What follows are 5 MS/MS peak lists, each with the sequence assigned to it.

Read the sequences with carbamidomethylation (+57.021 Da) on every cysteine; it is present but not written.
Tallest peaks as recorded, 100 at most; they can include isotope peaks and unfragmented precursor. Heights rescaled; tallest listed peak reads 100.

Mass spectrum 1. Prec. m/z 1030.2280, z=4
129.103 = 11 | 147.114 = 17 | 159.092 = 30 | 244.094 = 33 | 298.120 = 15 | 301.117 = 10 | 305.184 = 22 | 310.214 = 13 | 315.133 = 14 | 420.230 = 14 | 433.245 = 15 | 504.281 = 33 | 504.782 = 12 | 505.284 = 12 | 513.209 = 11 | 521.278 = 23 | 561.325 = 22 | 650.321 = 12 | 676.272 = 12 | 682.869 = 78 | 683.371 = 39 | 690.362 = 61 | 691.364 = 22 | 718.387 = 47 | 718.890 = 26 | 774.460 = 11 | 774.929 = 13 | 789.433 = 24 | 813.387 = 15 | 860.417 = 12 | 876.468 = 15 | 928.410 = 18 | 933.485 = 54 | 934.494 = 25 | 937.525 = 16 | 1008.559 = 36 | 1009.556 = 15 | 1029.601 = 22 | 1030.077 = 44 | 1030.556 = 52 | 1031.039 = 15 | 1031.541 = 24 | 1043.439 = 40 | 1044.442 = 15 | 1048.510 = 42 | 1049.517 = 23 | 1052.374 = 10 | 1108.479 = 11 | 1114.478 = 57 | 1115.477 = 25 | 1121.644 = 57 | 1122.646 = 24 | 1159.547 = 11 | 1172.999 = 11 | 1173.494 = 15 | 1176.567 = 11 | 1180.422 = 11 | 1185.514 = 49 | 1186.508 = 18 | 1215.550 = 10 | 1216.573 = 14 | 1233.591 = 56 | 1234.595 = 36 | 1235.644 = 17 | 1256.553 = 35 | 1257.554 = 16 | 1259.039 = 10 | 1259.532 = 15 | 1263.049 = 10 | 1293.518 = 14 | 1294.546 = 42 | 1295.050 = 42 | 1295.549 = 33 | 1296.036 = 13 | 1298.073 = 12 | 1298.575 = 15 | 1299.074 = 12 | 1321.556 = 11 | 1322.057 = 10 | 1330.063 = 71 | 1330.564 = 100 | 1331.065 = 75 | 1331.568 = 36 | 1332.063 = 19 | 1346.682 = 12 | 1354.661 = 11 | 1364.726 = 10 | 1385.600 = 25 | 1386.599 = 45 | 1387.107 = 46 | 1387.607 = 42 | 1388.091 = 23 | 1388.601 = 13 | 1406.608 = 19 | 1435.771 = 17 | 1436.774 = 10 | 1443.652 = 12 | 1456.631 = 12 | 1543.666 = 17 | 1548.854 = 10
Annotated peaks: 129.10 is y1-H2O | 147.11 is y1 | 159.09 is imm W | 298.12 is b2-H2O | 301.12 is internal-EGN | 305.18 is y3 | 433.25 is y4 | 504.28 is y5 | 505.28 is y5 M+1 | 513.21 is b4-H2O | 676.27 is b5-H2O | 690.36 is y6 | 691.36 is y6 M+1 | 789.43 is y7 | 876.47 is y8 | 933.49 is y9 | 934.49 is y9 M+1 | 1048.51 is y10 | 1049.52 is y10 M+1 | 1159.55 is y11-NH3 | 1173.00 is b19²⁺ | 1173.49 is b19²⁺ M+1 | 1176.57 is y11 | 1216.57 is y12-NH3 | 1233.59 is y12 | 1234.60 is y12 M+1 | 1256.55 is b10-NH3 | 1257.55 is b10-NH3 M+1 | 1259.04 is b21²⁺ | 1259.53 is b21²⁺ M+1 | 1294.55 is b22²⁺ | 1295.05 is b22²⁺ M+1 | 1295.55 is b22²⁺ M+2 | 1330.06 is b23²⁺ | 1330.56 is b23²⁺ M+1 | 1331.07 is b23²⁺ M+2 | 1331.57 is b23²⁺ M+3 | 1346.68 is y13 | 1386.60 is b24²⁺ | 1387.11 is b24²⁺ M+1 | 1387.61 is b24²⁺ M+2
Proposed sequence: (+42.01)-SWQSYVDDHLM(+15.99)CDVEGNHLTAAAILGQDGSVWAQSAK (99%)
Error: +6.0 ppm; Backbone bonds with an ion: 16 of 36; Protein match: Profilin-1 (PRF1, Q42449); Species: Arabidopsis thaliana; Neutral mass: 4116.883 Da; Residues whose order the peaks leave open: S1-L19, T20-A21, S35-A36

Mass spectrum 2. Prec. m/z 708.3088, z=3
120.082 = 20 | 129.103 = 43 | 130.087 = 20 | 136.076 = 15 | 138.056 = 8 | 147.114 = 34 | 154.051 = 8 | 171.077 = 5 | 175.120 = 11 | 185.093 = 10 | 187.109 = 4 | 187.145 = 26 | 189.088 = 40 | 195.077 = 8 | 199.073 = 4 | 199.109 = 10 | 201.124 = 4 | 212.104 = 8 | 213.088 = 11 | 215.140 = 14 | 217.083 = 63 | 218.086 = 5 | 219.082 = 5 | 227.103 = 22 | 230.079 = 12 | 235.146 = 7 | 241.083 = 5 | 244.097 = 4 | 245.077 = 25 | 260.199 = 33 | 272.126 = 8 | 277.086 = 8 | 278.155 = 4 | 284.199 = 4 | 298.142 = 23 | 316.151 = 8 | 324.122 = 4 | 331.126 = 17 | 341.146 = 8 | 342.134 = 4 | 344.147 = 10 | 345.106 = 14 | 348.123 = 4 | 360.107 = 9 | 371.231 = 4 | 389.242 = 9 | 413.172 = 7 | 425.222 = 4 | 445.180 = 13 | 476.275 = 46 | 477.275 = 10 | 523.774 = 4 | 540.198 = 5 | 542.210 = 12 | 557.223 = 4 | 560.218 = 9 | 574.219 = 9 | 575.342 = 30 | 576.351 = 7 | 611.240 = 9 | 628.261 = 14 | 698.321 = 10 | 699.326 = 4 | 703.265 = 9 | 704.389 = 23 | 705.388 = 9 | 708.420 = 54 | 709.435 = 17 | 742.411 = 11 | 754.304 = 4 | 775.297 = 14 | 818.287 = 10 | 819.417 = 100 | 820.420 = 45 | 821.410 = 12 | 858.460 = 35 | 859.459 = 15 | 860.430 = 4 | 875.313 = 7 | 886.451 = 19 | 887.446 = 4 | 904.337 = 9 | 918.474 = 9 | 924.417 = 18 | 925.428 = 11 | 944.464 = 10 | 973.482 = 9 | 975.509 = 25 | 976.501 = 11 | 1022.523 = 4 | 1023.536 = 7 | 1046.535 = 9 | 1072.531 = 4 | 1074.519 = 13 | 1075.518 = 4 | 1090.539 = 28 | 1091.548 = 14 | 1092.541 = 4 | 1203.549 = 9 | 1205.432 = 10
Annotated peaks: 129.10 is y1-H2O | 130.09 is y1-NH3 | 147.11 is y1 | 187.11 is internal-VS | 189.09 is a2 | 199.07 is b2-H2O | 199.11 is internal-PE-CO | 212.10 is internal-NP | 217.08 is b2 | 218.09 is b2 M+1 | 219.08 is internal-AM(+15.99) | 227.10 is internal-PE | 245.08 is internal-ED | 260.20 is y2 | 272.13 is internal-DGV | 277.09 is internal-M(+15.99)E | 298.14 is internal-PEA | 316.15 is internal-EVS | 331.13 is b3 | 341.15 is internal-ENP | 344.15 is internal-VDE | 348.12 is internal-EAM(+15.99) | 371.23 is y3-H2O | 389.24 is y3 | 445.18 is internal-PEAM(+15.99) | 476.28 is y4 | 477.28 is y4 M+1 | 540.20 is b5-NH3 | 557.22 is b5 | 574.22 is internal-PEAM(+15.99)E | 575.34 is y5 | 611.24 is b6-NH3 | 628.26 is b6 | 703.27 is internal-PEAM(+15.99)EE | 704.39 is y6 | 705.39 is y6 M+1 | 775.30 is b7 | 819.42 is y7 | 820.42 is y7 M+1 | 904.34 is b8 | 918.47 is y8 | 975.51 is y9 | 1072.53 is y10-H2O | 1090.54 is y10 | 1091.55 is y10 M+1 | 1205.43 is b11
Proposed sequence: SENPEAM(+15.99)EEDGVDEVSEIK (99%)
Error: +7.1 ppm; Backbone bonds with an ion: 16 of 18; Neutral mass: 2121.905 Da; Residues whose order the peaks leave open: S1-E2, P4-E5

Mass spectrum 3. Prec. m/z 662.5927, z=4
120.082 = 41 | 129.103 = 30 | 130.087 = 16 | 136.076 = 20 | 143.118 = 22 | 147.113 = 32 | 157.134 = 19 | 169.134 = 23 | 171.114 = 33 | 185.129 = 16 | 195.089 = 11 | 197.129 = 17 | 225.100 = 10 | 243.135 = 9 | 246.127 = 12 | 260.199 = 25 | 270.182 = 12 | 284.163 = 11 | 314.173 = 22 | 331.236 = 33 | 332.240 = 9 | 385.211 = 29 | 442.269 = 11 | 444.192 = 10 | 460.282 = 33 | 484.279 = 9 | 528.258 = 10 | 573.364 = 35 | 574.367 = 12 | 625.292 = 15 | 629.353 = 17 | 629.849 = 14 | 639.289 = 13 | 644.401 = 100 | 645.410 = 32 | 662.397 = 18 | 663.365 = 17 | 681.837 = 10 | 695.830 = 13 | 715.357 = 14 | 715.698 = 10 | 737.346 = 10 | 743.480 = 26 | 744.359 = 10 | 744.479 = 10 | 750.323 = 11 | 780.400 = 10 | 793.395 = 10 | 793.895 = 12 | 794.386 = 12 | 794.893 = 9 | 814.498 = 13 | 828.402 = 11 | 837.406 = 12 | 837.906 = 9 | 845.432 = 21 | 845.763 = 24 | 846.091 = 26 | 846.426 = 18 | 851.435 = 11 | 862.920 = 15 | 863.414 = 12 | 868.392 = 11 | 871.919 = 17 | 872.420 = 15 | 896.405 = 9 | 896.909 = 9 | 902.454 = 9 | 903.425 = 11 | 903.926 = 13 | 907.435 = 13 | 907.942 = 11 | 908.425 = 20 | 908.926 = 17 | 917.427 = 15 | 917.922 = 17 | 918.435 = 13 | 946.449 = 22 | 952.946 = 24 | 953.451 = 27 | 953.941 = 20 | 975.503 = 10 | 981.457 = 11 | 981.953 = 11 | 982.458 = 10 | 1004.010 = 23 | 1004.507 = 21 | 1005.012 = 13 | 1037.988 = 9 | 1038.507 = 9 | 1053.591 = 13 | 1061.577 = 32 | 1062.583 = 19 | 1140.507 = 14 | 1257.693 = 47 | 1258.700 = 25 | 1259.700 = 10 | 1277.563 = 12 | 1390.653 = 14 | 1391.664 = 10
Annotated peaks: 120.08 is imm F | 129.10 is y1-H2O | 130.09 is y1-NH3 | 136.08 is imm Y | 143.12 is a2 | 147.11 is y1 | 157.13 is internal-AI-CO | 169.13 is internal-PV-CO | 171.11 is b2 | 185.13 is internal-AI | 195.09 is internal-HG | 197.13 is internal-PV | 225.10 is internal-SH | 243.14 is internal-IE | 260.20 is y2 | 270.18 is b3 | 284.16 is internal-PVS | 314.17 is internal-AIE | 331.24 is y3 | 332.24 is y3 M+1 | 385.21 is internal-AIEA | 442.27 is y4-H2O | 444.19 is internal-PVSC | 460.28 is y4 | 573.36 is y5 | 574.37 is y5 M+1 | 629.35 is y12²⁺ | 629.85 is y12²⁺ M+1 | 644.40 is y6 | 645.41 is y6 M+1 | 695.83 is b13²⁺ | 715.36 is y20³⁺ | 715.70 is y20³⁺ M+1 | 743.48 is y7 | 744.36 is b14²⁺ | 744.48 is y7 M+1 | 793.40 is y22³⁺ | 793.90 is b15²⁺ | 814.50 is y8 | 828.40 is b16-H2O²⁺ | 837.41 is b16²⁺ | 837.91 is b16²⁺ M+1 | 845.43 is b8 | 851.44 is y16²⁺ | 908.43 is b17-H2O²⁺ | 908.93 is b17-H2O²⁺ M+1 | 917.43 is b17²⁺ | 917.92 is b17²⁺ M+1 | 952.95 is b18²⁺ | 953.45 is b18²⁺ M+1 | 975.50 is y18²⁺ | 1004.01 is y19²⁺ | 1004.51 is y19²⁺ M+1 | 1005.01 is y19²⁺ M+2 | 1037.99 is b20²⁺ | 1061.58 is y10 | 1062.58 is y10 M+1 | 1257.69 is y12 | 1258.70 is y12 M+1 | 1259.70 is y12 M+2 | 1390.65 is b13 | 1391.66 is b13 M+1
Proposed sequence: LGVFSHGFTYSGHPVSCAVAIEALK (99%)
Error: +5.8 ppm; Backbone bonds with an ion: 19 of 24; Neutral mass: 2646.342 Da; Residues whose order the peaks leave open: L1-G2, F4-S5, Y10-H13

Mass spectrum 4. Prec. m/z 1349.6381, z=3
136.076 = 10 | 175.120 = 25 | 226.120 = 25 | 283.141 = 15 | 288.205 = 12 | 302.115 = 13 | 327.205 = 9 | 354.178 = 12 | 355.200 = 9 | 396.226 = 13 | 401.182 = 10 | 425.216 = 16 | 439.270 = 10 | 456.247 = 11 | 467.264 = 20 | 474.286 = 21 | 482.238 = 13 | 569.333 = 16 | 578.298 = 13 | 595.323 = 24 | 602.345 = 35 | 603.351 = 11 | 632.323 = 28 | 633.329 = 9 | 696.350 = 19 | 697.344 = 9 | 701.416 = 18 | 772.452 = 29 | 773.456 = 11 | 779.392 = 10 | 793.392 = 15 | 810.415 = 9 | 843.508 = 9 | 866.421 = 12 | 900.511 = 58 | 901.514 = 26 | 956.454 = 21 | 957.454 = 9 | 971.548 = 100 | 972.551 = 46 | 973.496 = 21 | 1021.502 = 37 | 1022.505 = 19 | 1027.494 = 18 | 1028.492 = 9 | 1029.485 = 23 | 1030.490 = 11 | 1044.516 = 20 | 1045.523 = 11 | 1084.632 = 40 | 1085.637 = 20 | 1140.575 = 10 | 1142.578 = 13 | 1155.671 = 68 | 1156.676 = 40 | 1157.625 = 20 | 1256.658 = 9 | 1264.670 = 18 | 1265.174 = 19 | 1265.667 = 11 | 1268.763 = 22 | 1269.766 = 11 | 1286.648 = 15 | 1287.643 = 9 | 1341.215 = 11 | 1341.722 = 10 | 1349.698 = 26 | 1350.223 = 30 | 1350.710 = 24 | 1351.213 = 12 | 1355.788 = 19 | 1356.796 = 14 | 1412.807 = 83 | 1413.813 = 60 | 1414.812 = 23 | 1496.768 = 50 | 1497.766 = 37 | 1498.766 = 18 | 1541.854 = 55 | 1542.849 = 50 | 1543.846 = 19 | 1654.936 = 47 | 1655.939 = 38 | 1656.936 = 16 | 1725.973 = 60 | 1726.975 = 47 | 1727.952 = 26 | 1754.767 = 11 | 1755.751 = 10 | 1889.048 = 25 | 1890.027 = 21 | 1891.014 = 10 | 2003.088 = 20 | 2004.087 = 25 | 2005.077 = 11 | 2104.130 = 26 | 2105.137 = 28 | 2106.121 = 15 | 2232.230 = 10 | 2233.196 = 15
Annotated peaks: 136.08 is imm Y | 175.12 is y1 | 302.12 is b2 | 401.18 is b3 | 632.32 is y5 | 633.33 is y5 M+1 | 779.39 is y6 | 866.42 is y7 | 1029.49 is y8 | 1030.49 is y8 M+1 | 1044.52 is y19-NH3²⁺ | 1142.58 is y9 | 1496.77 is y13 | 1497.77 is y13 M+1 | 1498.77 is y13 M+2
Proposed sequence: DWVLGTPEGTFVSM(+15.99)GVYSDGSYSVPSGLIYSFPVTCR (90%)
Error: +4.2 ppm; Backbone bonds with an ion: 9 of 36; Neutral mass: 4045.892 Da; Residues whose order the peaks leave open: D1-W2, L4-V24, P25-L28, P33-C36

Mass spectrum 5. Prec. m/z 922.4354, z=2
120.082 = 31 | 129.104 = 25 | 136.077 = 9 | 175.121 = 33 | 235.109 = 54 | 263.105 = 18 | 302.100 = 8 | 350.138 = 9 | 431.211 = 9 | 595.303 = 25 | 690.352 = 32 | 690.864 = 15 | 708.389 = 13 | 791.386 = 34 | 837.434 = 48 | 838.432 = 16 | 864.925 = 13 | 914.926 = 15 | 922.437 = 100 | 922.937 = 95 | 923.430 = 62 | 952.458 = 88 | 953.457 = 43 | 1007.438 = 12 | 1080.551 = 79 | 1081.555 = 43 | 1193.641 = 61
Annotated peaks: 120.08 is imm F | 175.12 is y1 | 235.11 is a2 | 263.11 is b2 | 302.10 is internal-DGE | 350.14 is b3 | 431.21 is y3-NH3 | 595.30 is y4 | 690.35 is y11²⁺ | 708.39 is y5 | 791.39 is y13²⁺ | 837.43 is y6 | 838.43 is y6 M+1 | 864.93 is y14²⁺ | 922.44 is p²⁺ | 922.94 is p²⁺ M+1 | 952.46 is y7 | 953.46 is y7 M+1 | 1007.44 is b9 | 1080.55 is y8 | 1081.56 is y8 M+1 | 1193.64 is y9
Proposed sequence: DFSDGELKDELFCIR (99%)
Error: +5.7 ppm; Backbone bonds with an ion: 11 of 14; Neutral mass: 1842.856 Da; Residues whose order the peaks leave open: G5-E6, F12-I14

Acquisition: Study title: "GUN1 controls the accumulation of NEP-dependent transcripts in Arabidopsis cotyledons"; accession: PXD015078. The material is from Arabidopsis thaliana. Proteins were proteolysed with trypsin. MS/MS acquired on Q Exactive.